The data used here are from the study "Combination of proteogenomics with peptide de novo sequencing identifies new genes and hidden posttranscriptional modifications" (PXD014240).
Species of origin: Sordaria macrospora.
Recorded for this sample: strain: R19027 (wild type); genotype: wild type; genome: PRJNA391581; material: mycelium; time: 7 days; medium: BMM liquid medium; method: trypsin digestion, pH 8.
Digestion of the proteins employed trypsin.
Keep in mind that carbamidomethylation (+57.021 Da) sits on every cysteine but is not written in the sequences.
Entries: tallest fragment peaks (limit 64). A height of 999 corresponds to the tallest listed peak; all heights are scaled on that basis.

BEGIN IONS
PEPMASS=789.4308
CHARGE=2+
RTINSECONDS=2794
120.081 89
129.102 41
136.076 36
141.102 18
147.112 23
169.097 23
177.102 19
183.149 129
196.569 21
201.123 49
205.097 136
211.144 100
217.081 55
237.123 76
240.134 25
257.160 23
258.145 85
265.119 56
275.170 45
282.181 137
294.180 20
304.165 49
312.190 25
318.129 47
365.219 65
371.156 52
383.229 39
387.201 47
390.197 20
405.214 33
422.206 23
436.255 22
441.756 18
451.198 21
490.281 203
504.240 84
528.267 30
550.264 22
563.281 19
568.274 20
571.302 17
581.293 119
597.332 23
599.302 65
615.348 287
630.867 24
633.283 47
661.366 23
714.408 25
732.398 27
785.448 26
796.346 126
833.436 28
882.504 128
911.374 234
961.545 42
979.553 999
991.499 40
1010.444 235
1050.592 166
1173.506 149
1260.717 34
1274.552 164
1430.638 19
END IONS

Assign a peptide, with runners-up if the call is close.
SETPIAPPAVPGAAATK
ID confidence: 0.99

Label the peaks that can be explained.
147.112: y1
615.348: y7
714.408: y8
785.448: y9
882.504: y10
441.756: y10²⁺
979.553: y11
490.281: y11²⁺
1050.592: y12
1260.717: y14
630.867: y14²⁺
217.081: b2
318.129: b3
528.267: b5
599.302: b6
129.102: y1-H2O
597.332: y7-H2O
961.545: y11-H2O
581.293: b6-H2O
141.102: int AP-CO
169.097: int AP
183.149: int PI-CO
211.144: int PI
282.181: int PIA
294.180: int TPI-H2O
312.190: int TPI
365.219: int PPAV
383.229: int TPIA
Further peaks fit a co-eluting peptide: FGVTYVDYENDQK [z=2] - b2 205.097, y2 275.170, b3 304.165, y3 390.197, b4 405.214, y4 504.240, b5 568.274, y5 633.283, y6 796.346, y7 911.374, y8 1010.444, y9 1173.506, y10 1274.552, y12 1430.638